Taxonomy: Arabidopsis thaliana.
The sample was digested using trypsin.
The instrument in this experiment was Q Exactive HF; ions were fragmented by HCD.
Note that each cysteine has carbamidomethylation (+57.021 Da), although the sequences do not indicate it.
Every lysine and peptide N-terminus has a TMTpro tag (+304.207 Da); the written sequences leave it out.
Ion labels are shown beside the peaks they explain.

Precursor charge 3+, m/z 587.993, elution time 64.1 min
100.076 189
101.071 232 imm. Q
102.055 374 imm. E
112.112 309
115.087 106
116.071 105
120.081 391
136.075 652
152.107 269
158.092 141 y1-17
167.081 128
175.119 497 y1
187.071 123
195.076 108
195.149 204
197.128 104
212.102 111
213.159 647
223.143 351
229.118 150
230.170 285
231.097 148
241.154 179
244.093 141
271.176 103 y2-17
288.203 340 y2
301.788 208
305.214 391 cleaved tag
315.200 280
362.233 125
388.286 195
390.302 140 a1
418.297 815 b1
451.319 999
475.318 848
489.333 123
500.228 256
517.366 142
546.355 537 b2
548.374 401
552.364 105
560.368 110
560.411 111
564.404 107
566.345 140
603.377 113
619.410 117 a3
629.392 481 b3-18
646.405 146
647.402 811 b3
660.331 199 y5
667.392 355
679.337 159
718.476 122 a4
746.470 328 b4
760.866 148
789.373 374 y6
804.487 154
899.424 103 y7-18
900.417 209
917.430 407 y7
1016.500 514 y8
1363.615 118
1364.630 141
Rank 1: LQTVVQENEELR
Confidence: very strong
Alternative assignments: n/a
Mods: only the fixed ones; Intensity explained: 40%; Cleavages seen: 9 of 11; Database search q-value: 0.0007